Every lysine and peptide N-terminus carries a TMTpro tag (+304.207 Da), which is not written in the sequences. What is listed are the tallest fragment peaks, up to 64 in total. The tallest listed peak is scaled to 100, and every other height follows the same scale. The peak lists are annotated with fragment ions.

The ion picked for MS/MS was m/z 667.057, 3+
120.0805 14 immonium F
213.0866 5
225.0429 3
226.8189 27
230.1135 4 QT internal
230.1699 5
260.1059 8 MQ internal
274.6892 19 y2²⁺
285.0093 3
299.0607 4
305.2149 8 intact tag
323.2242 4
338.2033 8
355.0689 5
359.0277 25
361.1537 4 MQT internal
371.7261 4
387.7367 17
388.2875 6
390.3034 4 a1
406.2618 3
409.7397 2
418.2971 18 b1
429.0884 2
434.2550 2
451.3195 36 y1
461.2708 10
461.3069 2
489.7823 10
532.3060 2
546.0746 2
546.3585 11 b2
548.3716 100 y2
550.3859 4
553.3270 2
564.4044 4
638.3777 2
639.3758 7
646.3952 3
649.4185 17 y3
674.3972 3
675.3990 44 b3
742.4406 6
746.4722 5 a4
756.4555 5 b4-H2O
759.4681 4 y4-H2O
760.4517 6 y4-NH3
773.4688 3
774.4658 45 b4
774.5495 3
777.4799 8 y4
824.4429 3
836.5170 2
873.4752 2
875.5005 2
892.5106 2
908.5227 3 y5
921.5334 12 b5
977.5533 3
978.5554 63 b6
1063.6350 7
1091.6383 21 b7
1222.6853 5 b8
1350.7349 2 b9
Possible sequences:
1. IQEVFGLMQTPK, 99%
Chemical formula: C79[13C]14H153N17[15N]4O24S; Share of listed intensity explained: 69%; Cleavages seen: 11 of 11; Protein match: Helicase (hrpB, Q6MIP3); Residues: 769-780; Species: Bdellovibrio bacteriovorus; Neutral mass: 1998.149 Da; Stretches of unproven order: none

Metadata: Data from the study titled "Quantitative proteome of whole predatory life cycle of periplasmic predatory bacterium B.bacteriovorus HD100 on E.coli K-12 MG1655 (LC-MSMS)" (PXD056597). Sample species: Bdellovibrio bacteriovorus HD100. Conditions of this sample: strain: HD100 and K-12 MG1655; material: cell pellet; genotype: wild type; medium: Ca/HEPES buffer. The protein sample was treated with trypsin for digestion. What were the spectra measured on? Orbitrap Fusion Lumos.